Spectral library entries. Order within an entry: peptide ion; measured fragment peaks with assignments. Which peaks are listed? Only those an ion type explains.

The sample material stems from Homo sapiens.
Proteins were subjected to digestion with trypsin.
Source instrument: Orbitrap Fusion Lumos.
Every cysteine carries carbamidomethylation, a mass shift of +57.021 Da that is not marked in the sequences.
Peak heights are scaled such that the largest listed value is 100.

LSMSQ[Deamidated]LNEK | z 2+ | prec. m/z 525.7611
937.435	100 [y8]
719.363	90 [y6]
850.404	86 [y7]
173.129	59 [a2]
201.124	54 [b2]
104.053	36 [immonium M]
390.201	29 [y3]
503.285	26 [y4]
632.329	19 [y5]
191.086	14 [internal SM-28]
919.424	13 [y8-18]
314.155	9 [b3-18]
219.081	9 [internal SM]
373.174	9 [y3-17]
147.113	9 [y1]
276.158	7 [y2]
701.353	6 [y6-18]
425.708	6 [y7^2]
614.322	6 [y5-18]
832.391	6 [y7-18]
183.114	5 [b2-18]
129.103	5 [y1-18]
486.256	5 [y4-17]
258.146	4 [y2-18]
330.168	4 [internal SQ[Deamidated]L]
702.341	4 [y6-17]
244.094	4 [internal NE]
348.124	4 [internal MSQ[Deamidated]]
530.231	4 [b5-18]
130.087	3 [y1-17]
217.083	3 [internal SQ[Deamidated]]
201.070	3 [internal SM-18]
357.178	3 [internal Q[Deamidated]LN]
416.701	3 [y7-18^2]
435.154	2 [internal SMSQ[Deamidated]]
548.243	2 [b5]
216.100	2 [internal NE-28]
Certainty: high